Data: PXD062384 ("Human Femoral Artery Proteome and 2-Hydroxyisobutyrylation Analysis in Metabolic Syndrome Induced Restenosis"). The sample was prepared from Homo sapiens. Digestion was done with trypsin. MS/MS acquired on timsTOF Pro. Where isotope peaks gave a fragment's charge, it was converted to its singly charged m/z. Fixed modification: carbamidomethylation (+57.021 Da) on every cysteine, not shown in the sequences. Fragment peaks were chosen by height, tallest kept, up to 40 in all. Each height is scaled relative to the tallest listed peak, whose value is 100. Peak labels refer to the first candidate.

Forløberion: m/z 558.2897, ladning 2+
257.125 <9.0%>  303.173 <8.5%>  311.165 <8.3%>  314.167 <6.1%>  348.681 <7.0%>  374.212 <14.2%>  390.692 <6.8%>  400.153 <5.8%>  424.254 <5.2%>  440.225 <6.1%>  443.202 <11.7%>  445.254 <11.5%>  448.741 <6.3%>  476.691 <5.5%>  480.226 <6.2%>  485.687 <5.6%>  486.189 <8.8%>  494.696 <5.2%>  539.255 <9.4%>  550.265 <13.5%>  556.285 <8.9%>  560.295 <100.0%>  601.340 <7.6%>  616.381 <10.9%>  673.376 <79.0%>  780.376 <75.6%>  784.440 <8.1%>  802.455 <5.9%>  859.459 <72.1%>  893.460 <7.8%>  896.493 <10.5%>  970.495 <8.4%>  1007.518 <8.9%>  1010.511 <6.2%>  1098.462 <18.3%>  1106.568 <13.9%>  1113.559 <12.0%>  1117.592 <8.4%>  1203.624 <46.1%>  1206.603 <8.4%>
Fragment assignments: 303.173 = y_2; 374.212 = y_3; 560.295 = y_4; 673.376 = y_5; 859.459 = y_6; 257.125 = b_3; 443.202 = b_4; 556.285 = b_5; 970.495 = y_7-NH3; 539.255 = b_5-NH3
Interpretation: AGQWLWAQR (prob. 99%)
Modified residues: none; Monoisotopic mass: 1114.5672 Da; Explained intensity: 47%; Backbone bonds with an ion: 5 of 8; Observed mass: 1114.565 Da; Stretches of unproven order: A1-Q3, Q8-R9